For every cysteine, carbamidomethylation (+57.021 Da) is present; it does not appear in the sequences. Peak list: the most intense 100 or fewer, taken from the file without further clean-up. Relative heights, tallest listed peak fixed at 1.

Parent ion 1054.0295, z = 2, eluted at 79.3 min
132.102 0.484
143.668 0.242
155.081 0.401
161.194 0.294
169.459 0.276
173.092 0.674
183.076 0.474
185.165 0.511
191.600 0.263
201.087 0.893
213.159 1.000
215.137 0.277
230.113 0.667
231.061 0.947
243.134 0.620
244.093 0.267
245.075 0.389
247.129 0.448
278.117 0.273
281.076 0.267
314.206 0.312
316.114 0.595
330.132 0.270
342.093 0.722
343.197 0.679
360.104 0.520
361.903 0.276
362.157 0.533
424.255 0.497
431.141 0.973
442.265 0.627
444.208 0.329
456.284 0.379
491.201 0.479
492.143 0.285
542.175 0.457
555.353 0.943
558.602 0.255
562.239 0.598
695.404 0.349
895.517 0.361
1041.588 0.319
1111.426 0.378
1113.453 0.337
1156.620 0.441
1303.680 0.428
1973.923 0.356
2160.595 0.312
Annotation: 213.16 [b2] | 431.14 [internal-AEDD] | 555.35 [b5] | 342.09 [internal-EDD-H2O] | 343.20 [internal-LTQ] | 442.27 [b4] | 562.24 [y5] | 316.11 [internal-AED] | 362.16 [y3] | 360.10 [internal-EDD] | 185.17 [a2] | 424.26 [b4-H2O] | 132.10 [y1] | 491.20 [y4] | 247.13 [y2] | 1156.62 [b11] | 1303.68 [b12] | 456.28 [internal-LTQI] | 895.52 [b9-H2O] | 695.40 [b7-H2O] | 444.21 [internal-SIQD] | 1041.59 [b10] | 314.21 [b3] | 330.13 [internal-EAE]
Interpretation: VLTQIGTSIQDFLEAEDDL (0.99)
Chemical formula: C92H147N21O35
Monoisotopic mass: 2106.0368 Da
Mass error: +3.6 ppm
Matched intensity: 56%
Backbone bonds with an ion: 12 of 18
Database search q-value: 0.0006
Protein match: Periostin (Postn, Q62009)
Protein positions: 231-249
Measured neutral mass: 2106.044 Da

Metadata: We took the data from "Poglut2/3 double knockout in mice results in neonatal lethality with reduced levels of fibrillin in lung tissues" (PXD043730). The analysed material came from Mus musculus. The digest was prepared with trypsin. Fragmentation by HCD; spectra measured on Q Exactive.